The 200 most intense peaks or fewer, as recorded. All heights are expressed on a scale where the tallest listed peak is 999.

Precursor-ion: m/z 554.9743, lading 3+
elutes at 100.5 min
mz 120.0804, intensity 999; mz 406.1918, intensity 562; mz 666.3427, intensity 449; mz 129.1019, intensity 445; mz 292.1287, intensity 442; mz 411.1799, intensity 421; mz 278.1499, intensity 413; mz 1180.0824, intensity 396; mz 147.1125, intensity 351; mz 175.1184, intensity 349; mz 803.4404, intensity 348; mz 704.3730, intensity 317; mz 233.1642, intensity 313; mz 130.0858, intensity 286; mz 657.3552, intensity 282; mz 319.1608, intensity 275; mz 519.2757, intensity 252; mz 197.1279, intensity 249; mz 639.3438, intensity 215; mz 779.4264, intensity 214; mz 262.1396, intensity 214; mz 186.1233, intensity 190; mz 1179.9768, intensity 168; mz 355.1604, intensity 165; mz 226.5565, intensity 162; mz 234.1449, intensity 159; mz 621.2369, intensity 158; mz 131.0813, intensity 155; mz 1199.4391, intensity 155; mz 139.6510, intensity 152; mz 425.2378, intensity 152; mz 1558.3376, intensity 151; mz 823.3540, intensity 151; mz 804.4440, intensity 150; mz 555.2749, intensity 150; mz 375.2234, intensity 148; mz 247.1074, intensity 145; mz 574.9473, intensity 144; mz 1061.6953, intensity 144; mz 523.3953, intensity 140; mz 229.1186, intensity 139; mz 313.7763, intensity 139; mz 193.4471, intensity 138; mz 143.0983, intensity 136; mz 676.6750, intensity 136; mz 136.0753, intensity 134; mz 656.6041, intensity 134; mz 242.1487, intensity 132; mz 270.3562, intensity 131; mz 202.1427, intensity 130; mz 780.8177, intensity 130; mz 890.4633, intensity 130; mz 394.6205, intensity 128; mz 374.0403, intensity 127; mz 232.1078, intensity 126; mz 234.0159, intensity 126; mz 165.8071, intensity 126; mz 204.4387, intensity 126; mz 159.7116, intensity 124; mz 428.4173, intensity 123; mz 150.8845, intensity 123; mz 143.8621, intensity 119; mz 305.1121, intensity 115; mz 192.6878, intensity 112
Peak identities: y1 (147.1125); y2 (262.1396); y3 (319.1608); y4 (406.1918); y5 (519.2757); y6 (666.3427); y7 (779.4264); b1 (186.1233); b2^2 (143.0983); b6 (657.3552); y1-H2O (129.1019); y1-NH3 (130.0858); y8-NH3 (890.4633); b6-H2O (639.3438); imm(F) (120.0804)
Possible identities:
1) (cam)-KVAETAVQLFISGDK - good
PTMs: carbamidomethylation on the N-terminus; Chemical formula: C74H123N19O24; Precursor mass error: +1.3 ppm; Intensity explained: 36%; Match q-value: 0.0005; Protein match: Eukaryotic peptide chain release factor subunit 1 (ETF1, P62495); Protein's organism: Homo sapiens; Observed mass: 1661.901 Da

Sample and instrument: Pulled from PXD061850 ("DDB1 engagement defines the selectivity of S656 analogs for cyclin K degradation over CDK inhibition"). The origin of the sample is Homo sapiens. The proteins were cleaved with trypsin. The mass spectrometer used was Q Exactive HF, with HCD as the fragmentation method.